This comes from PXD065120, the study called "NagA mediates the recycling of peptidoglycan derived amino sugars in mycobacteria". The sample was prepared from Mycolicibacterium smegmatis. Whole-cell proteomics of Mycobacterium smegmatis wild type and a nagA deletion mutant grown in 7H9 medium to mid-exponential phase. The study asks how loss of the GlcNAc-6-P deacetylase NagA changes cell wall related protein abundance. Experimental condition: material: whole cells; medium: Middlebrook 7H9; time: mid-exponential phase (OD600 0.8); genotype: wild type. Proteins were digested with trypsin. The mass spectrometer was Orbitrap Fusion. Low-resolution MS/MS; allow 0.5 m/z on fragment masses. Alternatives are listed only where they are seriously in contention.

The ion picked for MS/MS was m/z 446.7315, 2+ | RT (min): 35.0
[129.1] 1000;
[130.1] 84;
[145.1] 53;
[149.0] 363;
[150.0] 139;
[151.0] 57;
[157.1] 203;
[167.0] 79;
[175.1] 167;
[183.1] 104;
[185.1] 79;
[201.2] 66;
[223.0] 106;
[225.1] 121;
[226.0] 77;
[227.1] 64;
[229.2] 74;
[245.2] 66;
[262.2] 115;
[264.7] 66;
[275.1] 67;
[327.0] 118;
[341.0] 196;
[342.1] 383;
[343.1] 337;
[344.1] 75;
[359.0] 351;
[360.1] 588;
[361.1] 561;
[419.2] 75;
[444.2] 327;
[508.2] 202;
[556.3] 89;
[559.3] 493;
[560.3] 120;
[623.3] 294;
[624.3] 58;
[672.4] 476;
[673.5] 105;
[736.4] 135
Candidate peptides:
1) GVLDM[Oxidation]VSR: 0.99
Mods: oxidation on M5; Calculated mass: 891.4484 Da; Mass error: +0.0 ppm; Cleavages seen: 5 of 7; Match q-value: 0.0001; Protein match: Inosine-5'-monophosphate dehydrogenase (guaB, I7G4D6); Organism: Mycolicibacterium smegmatis; Neutral mass: 891.448 Da; Order not shown by the fragments: G1-V2, M5-V6
Assignments: a2 = 129.1 | y5 = 623.3 | b2 = 157.1 | y4 = 508.2 | y1 = 175.1 | y6 = 736.4 | y2 = 262.2 | y2-NH3 = 245.2 | y5 13C = 624.3